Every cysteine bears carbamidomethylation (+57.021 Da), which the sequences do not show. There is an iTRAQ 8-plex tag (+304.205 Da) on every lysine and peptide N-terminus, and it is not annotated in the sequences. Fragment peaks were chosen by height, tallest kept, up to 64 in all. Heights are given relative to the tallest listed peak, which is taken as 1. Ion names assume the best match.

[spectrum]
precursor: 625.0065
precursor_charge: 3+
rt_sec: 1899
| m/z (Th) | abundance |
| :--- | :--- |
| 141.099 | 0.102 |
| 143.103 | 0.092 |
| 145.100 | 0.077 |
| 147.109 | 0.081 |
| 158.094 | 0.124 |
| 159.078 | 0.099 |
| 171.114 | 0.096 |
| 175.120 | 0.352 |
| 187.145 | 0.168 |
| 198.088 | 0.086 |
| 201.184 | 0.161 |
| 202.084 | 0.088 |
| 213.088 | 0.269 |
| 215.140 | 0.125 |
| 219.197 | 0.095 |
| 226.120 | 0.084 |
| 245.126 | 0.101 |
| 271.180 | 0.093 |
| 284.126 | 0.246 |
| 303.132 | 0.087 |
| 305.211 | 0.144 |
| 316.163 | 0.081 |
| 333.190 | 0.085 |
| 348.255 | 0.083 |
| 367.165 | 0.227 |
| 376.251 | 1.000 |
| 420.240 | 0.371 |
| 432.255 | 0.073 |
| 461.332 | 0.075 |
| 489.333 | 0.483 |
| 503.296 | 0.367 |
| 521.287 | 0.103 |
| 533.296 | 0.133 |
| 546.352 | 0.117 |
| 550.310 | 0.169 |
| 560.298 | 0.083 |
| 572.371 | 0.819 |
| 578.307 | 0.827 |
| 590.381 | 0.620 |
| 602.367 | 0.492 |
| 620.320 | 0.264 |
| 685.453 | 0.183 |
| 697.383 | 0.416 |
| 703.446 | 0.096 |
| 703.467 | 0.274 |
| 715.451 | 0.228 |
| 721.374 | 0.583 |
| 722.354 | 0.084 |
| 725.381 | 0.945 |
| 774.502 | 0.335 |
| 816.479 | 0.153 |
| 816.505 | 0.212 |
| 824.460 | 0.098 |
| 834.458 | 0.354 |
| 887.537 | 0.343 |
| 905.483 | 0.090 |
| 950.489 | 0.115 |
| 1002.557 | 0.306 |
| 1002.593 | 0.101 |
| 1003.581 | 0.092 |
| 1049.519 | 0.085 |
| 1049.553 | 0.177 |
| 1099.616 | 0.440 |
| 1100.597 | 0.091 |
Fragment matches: y1 at 175.120 | y4 at 533.296 | y5 at 620.320 | y6 at 721.374 | y7 at 834.458 | y8 at 905.483 | y10 at 1049.553 | b1 at 420.240 | b2 at 521.287 | b3 at 578.307 | b4 at 725.381 | b5 at 824.460 | y1-NH3 at 158.094 | y2-NH3 at 271.180 | b3-H2O at 560.298 | b7-H2O at 950.489 | a3 at 550.310 | a4 at 697.383 | int TSN at 303.132
Shortlist:
1) DTGFVGSALTSNMIR (90%)
Molecular formula: C73[13C]7H133N22[15N]O26S; Calculated monoisotopic mass: 1871.9718 Da; Explained intensity: 36%

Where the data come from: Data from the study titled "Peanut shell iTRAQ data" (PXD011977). The sample material stems from Arachis hypogaea. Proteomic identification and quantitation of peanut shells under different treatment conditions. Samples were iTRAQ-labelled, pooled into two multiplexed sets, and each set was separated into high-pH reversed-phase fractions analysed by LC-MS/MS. Sample details: run type: fraction series; material: shell; extract: high-pH reversed-phase peptide fraction; itraq channels: mixed treatment conditions. Cleaved with trypsin. Note that the instrument was TripleTOF 5600.